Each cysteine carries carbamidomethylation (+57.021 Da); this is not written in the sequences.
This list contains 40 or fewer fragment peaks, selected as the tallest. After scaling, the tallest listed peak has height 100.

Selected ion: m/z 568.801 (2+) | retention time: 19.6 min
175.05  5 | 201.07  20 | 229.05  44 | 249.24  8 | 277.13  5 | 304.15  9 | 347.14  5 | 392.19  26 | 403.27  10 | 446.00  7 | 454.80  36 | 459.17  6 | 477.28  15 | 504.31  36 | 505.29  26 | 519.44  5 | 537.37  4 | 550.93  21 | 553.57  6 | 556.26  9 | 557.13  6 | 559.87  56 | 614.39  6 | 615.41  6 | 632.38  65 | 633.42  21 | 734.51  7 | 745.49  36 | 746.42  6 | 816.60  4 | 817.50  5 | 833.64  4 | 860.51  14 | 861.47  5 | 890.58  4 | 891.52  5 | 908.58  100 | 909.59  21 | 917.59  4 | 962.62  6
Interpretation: VEYIQTVER, firm
Modifications: none; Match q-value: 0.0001; Species: Trypanosoma brucei; Neutral mass: 1135.587 Da
Assignments:
| m/z | ion |
|---|---|
| 175.05 | y1 |
| 201.07 | a2 |
| 229.05 | b2 |
| 304.15 | y2 |
| 392.19 | b3 |
| 403.27 | y3 |
| 454.80 | y7++ |
| 477.28 | a4 |
| 504.31 | y4 |
| 519.44 | y8++ |
| 559.87 | prec-H2O++ |
| 614.39 | y5-H2O |
| 632.38 | y5 |
| 734.51 | b6 |
| 745.49 | y6 |
| 746.42 | y6 M+1 |
| 816.60 | b7-NH3 |
| 890.58 | y7-H2O |
| 891.52 | y7-NH3 |
| 908.58 | y7 |
| 909.59 | y7 M+1 |
| 962.62 | b8 |

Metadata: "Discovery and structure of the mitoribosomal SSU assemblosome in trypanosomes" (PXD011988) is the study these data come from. The sample comes from Trypanosoma brucei brucei TREU927. Experimental condition: strain: TREU927; material: affinity-purified mitoribosomal small subunit assembly intermediate. Digestion was done with trypsin. Instrument for these spectra: LTQ Orbitrap Elite. Fragment masses are of low resolution, good to about 0.5 m/z.